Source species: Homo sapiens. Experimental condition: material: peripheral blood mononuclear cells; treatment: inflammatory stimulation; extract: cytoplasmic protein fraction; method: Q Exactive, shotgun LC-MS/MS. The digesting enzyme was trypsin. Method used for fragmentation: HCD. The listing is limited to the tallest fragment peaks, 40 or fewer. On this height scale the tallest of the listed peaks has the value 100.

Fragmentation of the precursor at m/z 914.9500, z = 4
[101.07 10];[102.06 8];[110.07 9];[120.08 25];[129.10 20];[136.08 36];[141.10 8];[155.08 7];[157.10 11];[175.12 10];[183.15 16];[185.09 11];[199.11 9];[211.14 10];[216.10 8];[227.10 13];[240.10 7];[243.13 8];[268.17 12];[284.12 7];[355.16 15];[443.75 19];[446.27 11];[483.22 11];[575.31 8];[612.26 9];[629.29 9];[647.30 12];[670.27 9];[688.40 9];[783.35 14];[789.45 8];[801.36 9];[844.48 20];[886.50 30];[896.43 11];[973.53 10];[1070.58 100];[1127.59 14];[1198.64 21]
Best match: EGSLGDELLPLGYSEPEQQEGASAGAPSPTLELASR isolated at M+1, high
Modifications: none | Calculated monoisotopic mass: 3654.7537 Da | Share of listed intensity explained: 79% | Bond coverage: 10 of 35
Interpreted peaks: 101.07 imm. Q; 102.06 a1; 136.08 imm. Y; 157.10 int. PS-CO; 175.12 y1; 183.15 int. LP-CO; 185.09 int. PS; 199.11 int. PT; 211.14 int. LP; 216.10 int. GAS; 227.10 int. EP; 243.13 int. EL; 268.17 int. PLG; 355.16 int. PEQ; 443.75 y8++; 446.27 y4; 483.22 int. PEQQ; 575.31 y5; 612.26 int. PEQQE; 647.30 int. PLGYSE; 670.27 b7-H2O; 688.40 y6; 783.35 b8-H2O; 789.45 y7; 801.36 b8; 886.50 y8; 896.43 b9-H2O; 973.53 y9; 1070.58 y10; 1198.64 y12